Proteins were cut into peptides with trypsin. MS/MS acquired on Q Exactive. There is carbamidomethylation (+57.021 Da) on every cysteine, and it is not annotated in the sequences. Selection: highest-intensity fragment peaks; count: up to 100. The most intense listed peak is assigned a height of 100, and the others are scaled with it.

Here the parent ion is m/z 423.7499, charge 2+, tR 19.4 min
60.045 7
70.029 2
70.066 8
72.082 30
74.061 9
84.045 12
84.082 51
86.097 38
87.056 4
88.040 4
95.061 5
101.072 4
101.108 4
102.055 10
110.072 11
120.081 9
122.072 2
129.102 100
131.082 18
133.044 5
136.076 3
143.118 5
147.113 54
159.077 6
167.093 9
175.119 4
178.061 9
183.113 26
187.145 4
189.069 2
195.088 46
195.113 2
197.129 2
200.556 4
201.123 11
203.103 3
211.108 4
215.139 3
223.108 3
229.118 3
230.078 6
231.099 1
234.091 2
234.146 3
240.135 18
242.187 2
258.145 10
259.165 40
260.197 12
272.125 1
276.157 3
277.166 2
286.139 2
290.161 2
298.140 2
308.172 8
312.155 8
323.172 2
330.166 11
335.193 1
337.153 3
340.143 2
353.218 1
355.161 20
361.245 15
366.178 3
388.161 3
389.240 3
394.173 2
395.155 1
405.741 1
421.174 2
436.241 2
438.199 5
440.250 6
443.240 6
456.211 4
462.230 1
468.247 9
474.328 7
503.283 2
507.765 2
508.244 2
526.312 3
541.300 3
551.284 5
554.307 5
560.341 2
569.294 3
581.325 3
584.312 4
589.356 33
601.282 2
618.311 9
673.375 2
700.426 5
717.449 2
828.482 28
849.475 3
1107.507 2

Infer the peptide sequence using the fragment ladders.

The precursor at m/z 423.7499 with charge 2+ has a neutral mass of 845.485 Da.

y series, C-terminal end first, starting from the mass of water plus a proton (19.018):
y1 147.113: +128.095 = K
y2 260.197: +113.084 = L/I
y3 361.245: +101.048 = T
y4 474.328: +113.083 = L/I
y5 589.356: +115.028 = D
y6 717.449: +128.093 = K
Step from the final y ion to the whole peptide (MH+): 129.04 = E

The matched peptide is EKDITLK, calculated mass 845.486 Da. These steps cannot tell L from I.

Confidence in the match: high, 99%
Peaks accounted for:
T immonium: 74.06
E-H2O immonium: 84.05
K-NH3 immonium: 84.08
L/I immonium: 86.10
D immonium: 88.04
K immonium: 101.11
a1: 102.06
y1-H2O: 129.10
y1: 147.11
b2-H2O: 240.14
y2-H2O: 242.19
b2: 258.15
y2: 260.20
int. DIT-H2O: 312.16
int. DIT: 330.17
b3-H2O: 355.16
y3: 361.25
b4-H2O: 468.25
y4: 474.33
b5-H2O: 569.29
y5: 589.36
y6-NH3: 700.43
y6: 717.45